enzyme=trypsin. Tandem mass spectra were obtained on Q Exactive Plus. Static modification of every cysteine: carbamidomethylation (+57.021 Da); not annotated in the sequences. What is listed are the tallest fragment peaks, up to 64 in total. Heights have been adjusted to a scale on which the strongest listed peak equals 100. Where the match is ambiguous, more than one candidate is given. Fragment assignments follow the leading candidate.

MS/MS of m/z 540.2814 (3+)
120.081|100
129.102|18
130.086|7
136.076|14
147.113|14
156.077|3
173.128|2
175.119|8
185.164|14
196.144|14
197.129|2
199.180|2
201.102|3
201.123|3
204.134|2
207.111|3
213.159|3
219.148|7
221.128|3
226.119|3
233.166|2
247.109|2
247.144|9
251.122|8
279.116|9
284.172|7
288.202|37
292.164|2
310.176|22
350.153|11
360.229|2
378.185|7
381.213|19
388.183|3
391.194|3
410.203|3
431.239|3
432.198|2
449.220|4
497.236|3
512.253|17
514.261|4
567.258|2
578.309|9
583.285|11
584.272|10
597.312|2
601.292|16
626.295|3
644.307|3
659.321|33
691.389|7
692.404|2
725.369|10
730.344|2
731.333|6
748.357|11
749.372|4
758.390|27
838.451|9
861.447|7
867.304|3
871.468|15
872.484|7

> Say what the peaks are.
y1 +K (147.113), y2 +Y (310.176), y3 +A (381.213), y4 +M (512.253), y5 +F (659.321), y6 +V (758.390), y7 +L (871.468), b5 (514.261), b6 +S (601.292), b7 +F (748.357), b8 +L (861.447), y1-H2O (129.102), y1-NH3 (130.086), y2-H2O (292.164), b2-H2O (226.119), b5-NH3 (497.236), b6-H2O (583.285), b6-NH3 (584.272), b7-H2O (730.344), b7-NH3 (731.333), internal LV-CO (185.164), internal LV (213.159), internal VF-CO (219.148), internal VF (247.144), internal FM-CO (251.122), internal FM (279.116), internal FMA (350.153), internal FLV (360.229), internal VFM (378.185), internal VFMA (449.220), immonium F (120.081), immonium Y (136.076)

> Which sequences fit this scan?
DKGVNSFLVFMAYK (confidence 0.99)

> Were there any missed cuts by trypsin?
Cleavage did not occur after K2; the total is 1.

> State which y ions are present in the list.
y1, y2, y3, y4, y5, y6 and y7.

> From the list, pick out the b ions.
b5, b6, b7 and b8.